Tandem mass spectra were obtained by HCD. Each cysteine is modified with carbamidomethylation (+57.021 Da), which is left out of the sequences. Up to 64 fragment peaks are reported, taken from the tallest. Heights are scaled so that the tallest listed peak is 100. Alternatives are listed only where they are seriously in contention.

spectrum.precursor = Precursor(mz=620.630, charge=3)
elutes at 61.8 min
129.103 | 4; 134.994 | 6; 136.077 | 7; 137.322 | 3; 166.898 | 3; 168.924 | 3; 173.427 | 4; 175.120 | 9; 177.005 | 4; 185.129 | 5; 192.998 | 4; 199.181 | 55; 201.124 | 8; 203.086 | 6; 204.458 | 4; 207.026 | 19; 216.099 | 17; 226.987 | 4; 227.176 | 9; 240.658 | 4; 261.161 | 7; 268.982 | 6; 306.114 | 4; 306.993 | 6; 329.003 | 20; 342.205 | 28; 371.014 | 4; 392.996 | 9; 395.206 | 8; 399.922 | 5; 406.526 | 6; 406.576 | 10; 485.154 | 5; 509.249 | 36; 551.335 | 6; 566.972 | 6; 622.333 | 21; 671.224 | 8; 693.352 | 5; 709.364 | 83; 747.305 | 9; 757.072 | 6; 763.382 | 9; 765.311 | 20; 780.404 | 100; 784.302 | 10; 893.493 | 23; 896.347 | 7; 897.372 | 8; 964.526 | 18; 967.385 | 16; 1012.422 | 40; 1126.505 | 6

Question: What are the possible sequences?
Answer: TNYDEAAMAIASLNGYR
Assignment confidence: very strong, 99%

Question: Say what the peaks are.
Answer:
imm. Y 136.077
y1 175.120
internal AI 185.129
internal SL 201.124
internal AM 203.086
b2 216.099
y3 395.206
y4 509.249
y5 622.333
y6 709.364
b7-H2O 747.305
y7-NH3 763.382
b7 765.311
y7 780.404
y8 893.493
b8 896.347
y9 964.526
b9 967.385

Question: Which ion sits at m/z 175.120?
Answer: The signal at m/z 175.120 is annotated y1: the last residue (R), charge 1+.

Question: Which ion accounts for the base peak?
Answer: The peak at m/z 780.404 comes from y7, that is, the last 7 residues (ASLNGYR), charge 1+.